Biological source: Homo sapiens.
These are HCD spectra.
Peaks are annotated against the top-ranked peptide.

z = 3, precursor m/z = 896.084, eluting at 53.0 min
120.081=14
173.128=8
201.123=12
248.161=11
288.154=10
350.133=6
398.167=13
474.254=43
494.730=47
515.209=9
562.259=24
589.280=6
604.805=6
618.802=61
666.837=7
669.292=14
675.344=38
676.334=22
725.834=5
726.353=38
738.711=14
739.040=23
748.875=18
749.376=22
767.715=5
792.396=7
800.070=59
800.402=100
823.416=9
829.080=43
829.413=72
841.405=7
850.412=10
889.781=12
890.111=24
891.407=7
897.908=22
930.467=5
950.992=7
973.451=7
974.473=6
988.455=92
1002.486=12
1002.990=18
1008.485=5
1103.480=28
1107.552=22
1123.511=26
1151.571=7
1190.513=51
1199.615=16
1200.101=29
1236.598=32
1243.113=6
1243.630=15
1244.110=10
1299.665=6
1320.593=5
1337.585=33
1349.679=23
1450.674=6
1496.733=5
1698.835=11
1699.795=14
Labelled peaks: y2 at 248.16 | y4 at 474.25 | y5 at 589.28 | y8 at 891.41 | y9 at 988.46 | y9++ at 494.73 | y10 at 1103.48 | y11 at 1190.51 | y12 at 1337.59 | y12++ at 669.29 | y13 at 1450.67 | y13++ at 725.83 | b6 at 726.35 | b7 at 823.42 | b9 at 1008.49 | b10 at 1123.51 | b10++ at 562.26 | b11 at 1236.60 | b11++ at 618.80 | b12 at 1349.68 | b12++ at 675.34 | b13 at 1496.73 | b13++ at 748.88 | b14++ at 792.40 | b12-NH3++ at 666.84 | int(FSD) at 350.13 | int(PNAD) at 398.17 | int(PSQSD) at 515.21 | immonium F at 120.08 | b13++ iso1 at 749.38
Sequence: AIEHFQPNADLLFSDPSQSDPETK (confidence 0.90)
Mods: none | Calculated mass: 2685.2558 Da | Bond coverage: 13 of 23 | From protein: F-BAR domain only protein 1 (FCHO1, O14526) | Protein positions: 685-708 | Taxon: Homo sapiens | Neutral mass: 2685.230 Da | Residues whose order the peaks leave open: A1-Q6, N8-A9, S17-S19, P21-E22, T23-K24